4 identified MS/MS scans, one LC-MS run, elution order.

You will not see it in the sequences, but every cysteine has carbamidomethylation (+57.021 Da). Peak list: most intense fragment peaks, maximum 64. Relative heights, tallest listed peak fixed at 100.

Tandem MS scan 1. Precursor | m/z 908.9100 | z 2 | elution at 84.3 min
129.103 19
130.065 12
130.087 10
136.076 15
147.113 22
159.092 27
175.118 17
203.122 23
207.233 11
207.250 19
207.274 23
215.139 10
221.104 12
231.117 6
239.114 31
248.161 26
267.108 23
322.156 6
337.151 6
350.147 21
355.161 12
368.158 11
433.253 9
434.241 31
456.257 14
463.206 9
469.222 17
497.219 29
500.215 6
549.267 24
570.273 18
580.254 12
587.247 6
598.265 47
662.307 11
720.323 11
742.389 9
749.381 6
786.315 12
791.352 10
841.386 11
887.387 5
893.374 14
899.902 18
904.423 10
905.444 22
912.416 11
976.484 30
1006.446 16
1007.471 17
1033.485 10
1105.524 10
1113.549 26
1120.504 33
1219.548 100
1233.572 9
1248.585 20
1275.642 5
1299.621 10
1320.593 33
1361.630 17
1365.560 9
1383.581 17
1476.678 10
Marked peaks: {"y1": 147.113, "y2": 248.161, "y3": 434.241, "y4": 549.267, "y6": 749.381, "y8": 1007.471, "y10": 1219.548, "y11": 1320.593, "b2": 231.117, "b4": 497.219, "b5": 598.265, "b12": 1383.581, "y1-H2O": 129.103, "y1-NH3": 130.087, "y12-H2O^2": 720.323, "b5-H2O": 580.254, "b12-H2O": 1365.560, "a2": 203.122, "a4": 469.222, "a5": 570.273, "prec-H2O^2": 899.902, "HT-H2O internal": 221.104, "HT internal": 239.114, "EH internal": 267.108, "EHT-H2O internal": 350.147, "EHT internal": 368.158, "imm W": 159.092}
Peptide candidates:
  MVEHTPDEESIDWTK 99%
Mods: none; Chemical formula: C78H117N19O29S; Matched intensity: 56%; Protein: Vesicular integral-membrane protein VIP36 (LMAN2, Q12907); Measured neutral mass: 1815.805 Da

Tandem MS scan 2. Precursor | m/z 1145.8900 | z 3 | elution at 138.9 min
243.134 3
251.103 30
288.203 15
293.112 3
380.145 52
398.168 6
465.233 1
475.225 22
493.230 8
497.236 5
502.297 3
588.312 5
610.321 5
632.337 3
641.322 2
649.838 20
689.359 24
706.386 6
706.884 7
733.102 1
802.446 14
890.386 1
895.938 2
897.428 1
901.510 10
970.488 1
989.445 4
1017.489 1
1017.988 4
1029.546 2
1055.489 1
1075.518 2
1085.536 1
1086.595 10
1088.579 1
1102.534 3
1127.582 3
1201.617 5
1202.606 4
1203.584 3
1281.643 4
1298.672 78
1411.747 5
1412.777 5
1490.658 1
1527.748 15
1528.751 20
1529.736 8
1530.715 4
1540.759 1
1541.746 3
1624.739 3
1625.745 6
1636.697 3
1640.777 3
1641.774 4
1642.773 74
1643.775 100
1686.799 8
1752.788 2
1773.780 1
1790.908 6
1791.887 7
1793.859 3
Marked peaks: {"y4": 475.225, "y5": 588.312, "y6": 689.359, "y7": 802.446, "y8": 901.510, "y10": 1086.595, "y11": 1201.617, "y12": 1298.672, "y12^2": 649.838, "y13": 1411.747, "y13^2": 706.386, "y16": 1790.908, "y16^2": 895.938, "y12-NH3": 1281.643, "y12-NH3^2": 641.322, "b9-NH3^2": 493.230, "SYE internal": 380.145, "PDGQ internal": 398.168, "PDGQV internal": 497.236, "PDGQVI internal": 610.321, "y13^2 13C": 706.884}
Peptide candidates:
  EQEM[+15.9949]VRAAASSSPERSYELPDGQVITIGNER 90%
Mods: oxidation on M4; Chemical formula: C142H231N43O54S; Matched intensity: 45%; Protein: Beta-actin-like protein 2 (ACTBL2, Q562R1); Measured neutral mass: 3434.648 Da

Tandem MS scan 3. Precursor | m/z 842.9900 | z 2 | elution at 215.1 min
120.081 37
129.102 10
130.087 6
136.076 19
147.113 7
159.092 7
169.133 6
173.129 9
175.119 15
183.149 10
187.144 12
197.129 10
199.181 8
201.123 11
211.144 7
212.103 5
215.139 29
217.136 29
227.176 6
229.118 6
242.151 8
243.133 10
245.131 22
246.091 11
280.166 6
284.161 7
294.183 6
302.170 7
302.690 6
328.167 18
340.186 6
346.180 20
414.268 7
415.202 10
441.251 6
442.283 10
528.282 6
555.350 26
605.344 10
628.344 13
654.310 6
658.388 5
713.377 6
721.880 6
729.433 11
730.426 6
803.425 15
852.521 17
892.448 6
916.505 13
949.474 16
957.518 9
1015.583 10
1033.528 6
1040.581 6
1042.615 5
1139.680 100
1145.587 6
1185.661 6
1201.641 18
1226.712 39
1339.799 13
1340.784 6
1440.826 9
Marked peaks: {"y1": 175.119, "y5": 658.388, "y6": 729.433, "y9": 1042.615, "y10": 1139.680, "y11": 1226.712, "y12": 1339.799, "y13": 1440.826, "b2": 245.131, "b3": 346.180, "y11-NH3^2": 605.344, "b3-H2O": 328.167, "b4-H2O": 441.251, "b5-H2O": 528.282, "a2": 217.136, "TLS-H2O internal": 284.161, "TLS internal": 302.170}
Peptide candidates:
  MLTLSPSILAELQLR 99%
Mods: none; Chemical formula: C75H133N19O22S; Matched intensity: 40%; Protein: Serine protease HTRA2, mitochondrial (HTRA2, O43464); Measured neutral mass: 1683.965 Da

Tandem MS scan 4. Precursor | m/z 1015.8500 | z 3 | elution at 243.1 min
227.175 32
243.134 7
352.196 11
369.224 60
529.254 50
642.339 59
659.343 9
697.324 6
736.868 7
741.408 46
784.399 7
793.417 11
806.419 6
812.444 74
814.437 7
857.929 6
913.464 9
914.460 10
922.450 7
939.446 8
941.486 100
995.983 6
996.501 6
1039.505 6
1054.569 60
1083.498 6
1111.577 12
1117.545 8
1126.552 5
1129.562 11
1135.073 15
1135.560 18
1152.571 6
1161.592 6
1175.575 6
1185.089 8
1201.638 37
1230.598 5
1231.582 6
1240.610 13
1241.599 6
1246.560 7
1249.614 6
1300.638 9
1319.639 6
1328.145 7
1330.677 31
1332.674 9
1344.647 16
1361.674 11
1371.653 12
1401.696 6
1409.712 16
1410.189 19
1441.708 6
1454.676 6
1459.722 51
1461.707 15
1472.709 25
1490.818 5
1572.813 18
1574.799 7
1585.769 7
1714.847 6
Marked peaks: {"y3": 369.224, "y4": 529.254, "y5": 642.339, "y6": 741.408, "y7": 812.444, "y8": 941.486, "y9": 1054.569, "y10": 1201.638, "y11": 1330.677, "y12": 1459.722, "y13": 1572.813, "y19^2": 1135.073, "y23^2": 1328.145, "y24^2": 1409.712, "b2": 227.175, "b8": 913.464, "b10": 1129.562, "b11": 1230.598, "b12": 1344.647, "b13": 1472.709, "b13^2": 736.868, "b14^2": 793.417, "b15": 1714.847, "b15^2": 857.929, "b16^2": 922.450, "b17^2": 995.983, "b20^2": 1152.571, "y3-NH3": 352.196, "y12-H2O": 1441.708, "y19-NH3^2": 1126.552, "y20-H2O^2": 1175.575, "y21-NH3^2": 1240.610, "y23-NH3^2": 1319.639, "b6-H2O": 659.343, "b9-H2O": 996.501, "b14-H2O^2": 784.399, "IE internal": 243.134, "b8 13C": 914.460}
Peptide candidates:
  LLYGTEVHTDTNKIEEFLEAVLCPPR via the M+1 peak 90%
Mods: only the fixed ones; Chemical formula: C136H214N34O43S; Matched intensity: 80%; Protein: Chloride intracellular channel protein 1 (CLIC1, O00299); Measured neutral mass: 3044.528 Da (M+1 peak)

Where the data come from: This sample is of Homo sapiens origin. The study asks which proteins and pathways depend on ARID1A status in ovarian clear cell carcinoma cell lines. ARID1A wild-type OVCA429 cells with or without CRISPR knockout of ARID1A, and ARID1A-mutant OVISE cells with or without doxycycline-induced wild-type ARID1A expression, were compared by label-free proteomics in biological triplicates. Sample conditions: strain: OVISE; material: cultured cells; genotype: ARID1A mutant with tet-inducible wild-type ARID1A; treatment: doxycycline (ARID1A induction); dose: 1 µg/ml; time: 96 h; medium: RPMI 1640 with 10% fetal calf serum. The technique used to fragment the peptides was HCD.